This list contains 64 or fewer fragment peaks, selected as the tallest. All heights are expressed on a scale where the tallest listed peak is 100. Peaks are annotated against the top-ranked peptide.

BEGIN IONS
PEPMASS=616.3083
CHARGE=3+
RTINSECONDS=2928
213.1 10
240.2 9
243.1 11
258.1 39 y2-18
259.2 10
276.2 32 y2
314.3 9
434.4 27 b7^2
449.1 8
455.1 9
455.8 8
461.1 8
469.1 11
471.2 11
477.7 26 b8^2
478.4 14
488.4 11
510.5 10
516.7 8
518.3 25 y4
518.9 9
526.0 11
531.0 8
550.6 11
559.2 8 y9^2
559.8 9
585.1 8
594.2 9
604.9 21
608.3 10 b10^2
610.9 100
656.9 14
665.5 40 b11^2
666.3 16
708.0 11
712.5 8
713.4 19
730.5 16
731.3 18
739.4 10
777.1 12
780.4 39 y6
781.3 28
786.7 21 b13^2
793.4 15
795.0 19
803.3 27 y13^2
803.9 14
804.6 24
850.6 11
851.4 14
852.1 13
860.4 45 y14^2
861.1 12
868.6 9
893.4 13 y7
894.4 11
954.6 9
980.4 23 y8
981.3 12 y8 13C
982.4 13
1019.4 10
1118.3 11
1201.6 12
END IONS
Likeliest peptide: KLEETEHSLFDLEEK
Confidence in the match: 0.99
Calculated monoisotopic mass: 1845.8996 Da
Error: +1.9 ppm
Intensity explained: 36%
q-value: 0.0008
Order not shown by the fragments: E3-E6, L12-E13, E14-K15

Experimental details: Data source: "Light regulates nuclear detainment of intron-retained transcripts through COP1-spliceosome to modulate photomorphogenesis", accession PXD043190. This one is from Arabidopsis thaliana. Sample conditions: genotype: DCS6 overexpression (YFP tag); treatment: immunoprecipitation bait DCS6 (YFP tag). Protein digestion was performed with trypsin. Note that the data were acquired on Orbitrap Fusion with HCD fragmentation. Low-resolution MS/MS; allow 0.5 m/z on fragment masses.